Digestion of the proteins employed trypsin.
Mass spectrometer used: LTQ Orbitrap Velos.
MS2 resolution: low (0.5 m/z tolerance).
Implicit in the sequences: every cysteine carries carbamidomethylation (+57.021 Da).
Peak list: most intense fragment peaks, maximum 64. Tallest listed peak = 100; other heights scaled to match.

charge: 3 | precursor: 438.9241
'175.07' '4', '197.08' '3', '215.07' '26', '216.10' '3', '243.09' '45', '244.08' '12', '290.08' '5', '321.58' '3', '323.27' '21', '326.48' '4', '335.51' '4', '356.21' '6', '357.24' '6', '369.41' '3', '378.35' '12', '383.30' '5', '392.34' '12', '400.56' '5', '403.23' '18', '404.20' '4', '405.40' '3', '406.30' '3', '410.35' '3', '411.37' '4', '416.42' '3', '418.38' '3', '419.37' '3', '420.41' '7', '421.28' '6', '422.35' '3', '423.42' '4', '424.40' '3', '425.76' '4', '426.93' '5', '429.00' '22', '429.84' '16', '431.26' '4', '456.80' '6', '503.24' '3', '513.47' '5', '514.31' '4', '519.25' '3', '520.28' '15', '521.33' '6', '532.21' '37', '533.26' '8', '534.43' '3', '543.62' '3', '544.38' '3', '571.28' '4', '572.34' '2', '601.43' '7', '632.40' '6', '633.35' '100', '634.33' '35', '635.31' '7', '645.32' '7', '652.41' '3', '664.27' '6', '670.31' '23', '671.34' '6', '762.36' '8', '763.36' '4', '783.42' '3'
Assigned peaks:
175.07  y1
290.08  y2
403.23  y3
532.21  y4
645.32  y5
323.27  y5++
571.28  b5
670.31  b6
783.42  b7
392.34  b7++
404.20  y3 isotope
533.26  y4 isotope
671.34  b6 isotope
Sequence: LDKLTVIELDR (almost certain)
PTMs: none
Bonds covered: 6 of 10
Measured neutral mass: 1313.750 Da